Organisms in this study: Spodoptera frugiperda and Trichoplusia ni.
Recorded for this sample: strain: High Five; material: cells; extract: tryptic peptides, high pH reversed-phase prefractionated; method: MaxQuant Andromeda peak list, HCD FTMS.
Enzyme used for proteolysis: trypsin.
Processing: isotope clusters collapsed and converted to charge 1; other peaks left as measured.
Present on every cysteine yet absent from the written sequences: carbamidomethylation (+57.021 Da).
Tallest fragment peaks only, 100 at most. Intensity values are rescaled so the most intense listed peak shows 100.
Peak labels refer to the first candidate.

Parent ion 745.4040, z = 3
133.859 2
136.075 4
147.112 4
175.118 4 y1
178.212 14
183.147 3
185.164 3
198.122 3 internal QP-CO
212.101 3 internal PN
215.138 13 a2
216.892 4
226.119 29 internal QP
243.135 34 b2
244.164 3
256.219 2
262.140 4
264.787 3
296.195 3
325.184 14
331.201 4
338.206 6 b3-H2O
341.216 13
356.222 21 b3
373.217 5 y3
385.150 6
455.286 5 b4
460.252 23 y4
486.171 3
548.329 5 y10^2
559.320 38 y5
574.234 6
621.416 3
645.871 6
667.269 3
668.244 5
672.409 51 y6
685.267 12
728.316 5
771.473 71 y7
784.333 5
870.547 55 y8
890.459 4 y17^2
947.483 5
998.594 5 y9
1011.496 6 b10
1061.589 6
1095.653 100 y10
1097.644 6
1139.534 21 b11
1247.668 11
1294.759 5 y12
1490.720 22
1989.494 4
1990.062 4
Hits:
#1 ELIVGPNGCAQPQVVIVSPTR [confident, 99%]
Modified residues: only the fixed ones; Formula: C97H164N28O30S; Precursor mass error: +0.6 ppm; Matched intensity: 73%; Bond coverage: 14 of 20; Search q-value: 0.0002; Protein match: RNA helicase (LOC113495046, A0A7E5VM76); Protein positions: 250-270; Organism: Trichoplusia ni; Neutral mass: 2233.190 Da; Stretches of unproven order: E1-L2, G5-C9, P19-T20